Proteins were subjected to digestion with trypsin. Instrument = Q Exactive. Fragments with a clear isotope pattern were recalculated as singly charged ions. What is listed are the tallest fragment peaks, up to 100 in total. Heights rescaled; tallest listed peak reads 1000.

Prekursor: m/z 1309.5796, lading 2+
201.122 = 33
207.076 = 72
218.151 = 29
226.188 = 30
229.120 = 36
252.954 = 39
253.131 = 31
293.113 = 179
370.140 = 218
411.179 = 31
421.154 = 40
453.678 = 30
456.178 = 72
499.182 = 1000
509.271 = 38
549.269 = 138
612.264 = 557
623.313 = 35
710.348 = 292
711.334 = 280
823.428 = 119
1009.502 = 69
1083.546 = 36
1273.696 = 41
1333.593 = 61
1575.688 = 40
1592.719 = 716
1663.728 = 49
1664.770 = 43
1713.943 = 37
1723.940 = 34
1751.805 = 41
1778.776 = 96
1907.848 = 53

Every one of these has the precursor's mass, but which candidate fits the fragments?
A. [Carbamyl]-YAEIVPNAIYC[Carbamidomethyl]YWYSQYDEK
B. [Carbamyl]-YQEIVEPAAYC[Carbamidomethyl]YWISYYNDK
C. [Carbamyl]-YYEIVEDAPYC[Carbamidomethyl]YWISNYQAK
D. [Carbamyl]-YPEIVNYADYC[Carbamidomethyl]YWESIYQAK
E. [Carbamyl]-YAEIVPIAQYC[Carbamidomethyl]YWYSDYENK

C
Matching b and y ions: 1 for A, 1 for B, 13 for C, 3 for D and 1 for E.

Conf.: highly likely, 90%
Annotation:
ion	m/z
y2-NH3	201.122
b1	207.076
y2	218.151
internal VE	229.120
internal YE	293.113
b2	370.140
internal PYC[Carbamidomethyl]	421.154
b3	499.182
y4	509.271
b4	612.264
y5	623.313
y6	710.348
b5	711.334
y7	823.428
y8	1009.502
y12-NH3	1575.688
y12	1592.719
y14	1778.776